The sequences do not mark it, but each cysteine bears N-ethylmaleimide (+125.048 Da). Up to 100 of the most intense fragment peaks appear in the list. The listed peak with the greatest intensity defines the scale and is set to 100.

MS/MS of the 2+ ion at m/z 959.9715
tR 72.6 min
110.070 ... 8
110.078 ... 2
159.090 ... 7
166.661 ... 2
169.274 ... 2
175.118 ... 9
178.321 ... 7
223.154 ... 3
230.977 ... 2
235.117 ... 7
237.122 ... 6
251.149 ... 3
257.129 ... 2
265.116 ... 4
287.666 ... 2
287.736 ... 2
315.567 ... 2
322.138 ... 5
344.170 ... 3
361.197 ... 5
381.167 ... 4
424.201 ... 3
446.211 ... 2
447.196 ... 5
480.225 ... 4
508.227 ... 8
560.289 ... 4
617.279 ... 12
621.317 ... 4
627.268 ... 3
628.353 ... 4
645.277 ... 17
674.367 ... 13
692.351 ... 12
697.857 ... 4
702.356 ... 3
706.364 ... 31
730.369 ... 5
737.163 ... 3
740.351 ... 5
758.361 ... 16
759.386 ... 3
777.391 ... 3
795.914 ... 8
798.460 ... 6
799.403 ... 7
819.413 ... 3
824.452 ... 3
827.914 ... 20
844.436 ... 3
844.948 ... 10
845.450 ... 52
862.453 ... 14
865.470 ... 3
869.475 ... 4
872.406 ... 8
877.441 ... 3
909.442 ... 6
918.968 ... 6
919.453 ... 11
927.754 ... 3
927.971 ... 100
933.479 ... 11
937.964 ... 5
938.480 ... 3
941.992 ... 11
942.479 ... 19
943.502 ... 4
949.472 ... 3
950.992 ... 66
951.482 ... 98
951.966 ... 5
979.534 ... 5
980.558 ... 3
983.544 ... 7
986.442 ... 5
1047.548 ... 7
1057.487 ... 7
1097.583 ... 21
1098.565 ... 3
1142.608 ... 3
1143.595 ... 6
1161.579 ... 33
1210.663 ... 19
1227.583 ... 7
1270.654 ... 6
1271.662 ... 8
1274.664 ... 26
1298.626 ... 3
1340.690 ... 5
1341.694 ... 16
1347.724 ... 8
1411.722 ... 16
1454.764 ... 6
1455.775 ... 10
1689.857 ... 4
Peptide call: TYGWHLNNAGIALM[Oxidation]WR (prob. 99%)
Precursor error: -1.2 ppm
Cleavages seen: 13 of 15
Stretches of unproven order: W4-H5, G10-I11
What each peak is: {"175.118": "y1", "361.197": "y2", "621.317": "y4", "692.351": "y5", "862.453": "y7", "933.479": "y8", "1047.548": "y9", "1161.579": "y10", "1274.664": "y11", "799.403": "y13(2+)", "827.914": "y14(2+)", "909.442": "y15(2+)", "265.116": "b2", "322.138": "b3", "645.277": "b5", "758.361": "b6", "872.406": "b7", "986.442": "b8", "1057.487": "b9", "1227.583": "b11", "1298.626": "b12", "1411.722": "b13", "706.364": "b13(2+)", "344.170": "y2-17", "628.353": "y5-64", "798.460": "y7-64", "983.544": "y9-64", "1097.583": "y10-64", "1210.663": "y11-64", "1347.724": "y12-64", "795.914": "y14-64(2+)", "819.413": "y14-17(2+)", "877.441": "y15-64(2+)", "627.268": "b5-18", "740.351": "b6-18", "237.122": "a2", "617.279": "a5", "730.369": "a6", "927.971": "p-64(2+)", "381.167": "int GWH", "110.070": "H immonium", "159.090": "W immonium"}

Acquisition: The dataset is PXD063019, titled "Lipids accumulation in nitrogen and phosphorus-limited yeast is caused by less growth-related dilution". Organisms in this study: Yarrowia lipolytica and Rhodotorula toruloides. Sample conditions: strain: IFO0880; material: cells; method: label-free data-dependent acquisition, Orbitrap Fusion Lumos. Peptides were generated by digestion with trypsin. Ions fragmented via HCD.